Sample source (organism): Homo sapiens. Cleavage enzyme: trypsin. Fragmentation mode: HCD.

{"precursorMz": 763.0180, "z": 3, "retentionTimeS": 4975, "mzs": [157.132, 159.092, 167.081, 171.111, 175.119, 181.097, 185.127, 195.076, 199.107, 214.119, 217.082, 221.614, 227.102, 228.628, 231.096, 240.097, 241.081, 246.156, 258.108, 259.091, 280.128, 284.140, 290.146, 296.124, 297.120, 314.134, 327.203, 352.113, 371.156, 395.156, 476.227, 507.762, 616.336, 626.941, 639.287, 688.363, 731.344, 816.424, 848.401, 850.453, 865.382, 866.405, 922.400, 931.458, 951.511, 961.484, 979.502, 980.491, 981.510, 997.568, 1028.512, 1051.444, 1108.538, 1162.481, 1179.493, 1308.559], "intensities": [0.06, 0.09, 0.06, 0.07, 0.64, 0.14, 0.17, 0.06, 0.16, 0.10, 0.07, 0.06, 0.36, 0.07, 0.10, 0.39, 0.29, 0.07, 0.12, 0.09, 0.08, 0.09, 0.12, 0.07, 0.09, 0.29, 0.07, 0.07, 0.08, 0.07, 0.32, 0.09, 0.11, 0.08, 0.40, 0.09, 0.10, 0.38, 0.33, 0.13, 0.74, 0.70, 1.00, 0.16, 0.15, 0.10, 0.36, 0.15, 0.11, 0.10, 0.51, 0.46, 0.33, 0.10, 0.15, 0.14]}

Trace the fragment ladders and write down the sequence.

Precursor (3+) at m/z 763.0180: neutral mass 2286.032 Da.

y ions: C-terminus first, starting mass water plus a proton (19.018):
y1 175.119: +156.101 = R
y2 290.146: +115.027 = D
y3 476.227: +186.081 = W
y4 639.287: +163.060 = Y
y6 865.382: +226.095 = possibly E + P
y7 922.400: +57.018 = G
y8 1051.444: +129.044 = E
y9 1179.493: +128.049 = Q
Gap between the last y ion and the whole peptide (MH+): 1107.55 = a gap of unknown composition

b ions read from the N-terminal end; the starting point is a proton (1.007):
b2 259.091: +258.084 = a gap consistent with E + E
b(n) 866.405: +607.314 = a gap of unknown composition
b(n) 979.502: +113.097 = L/I
b(n) 1108.538: +129.036 = E

These steps get as far as (258.084 Da)(607.314 Da)LEQEG(226.095 Da)YWDR, leaving the gaps open. I and L are not distinguished.

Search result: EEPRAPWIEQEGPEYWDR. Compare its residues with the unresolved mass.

258.084 Da is EE, whose residues add up to 258.085.
607.314 Da is PRAPW, whose residues add up to 607.323.
226.095 Da is PE, whose residues add up to 226.095.
Calculated mass 2286.034 Da; observed 2286.032 Da.

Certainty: 0.99
Fragment assignments:
y1 +R: 175.12
y2 +D: 290.15
y3 +W: 476.23
y4 +Y: 639.29
y6 +PE: 865.38
y7 +G: 922.40
y8 +E: 1051.44
y9 +Q: 1179.49
y10 +E: 1308.56
b2 +EE: 259.09
b7: 866.41
b8 +I: 979.50
b9 +E: 1108.54
y9-NH3: 1162.48
b2-H2O: 241.08
b7-H2O: 848.40
b8-H2O: 961.48
a2: 231.10
int(EP-CO): 199.11
int(EP): 227.10
int(EQ-H2O): 240.10
int(EQ): 258.11
int(PW): 284.14
imm(W): 159.09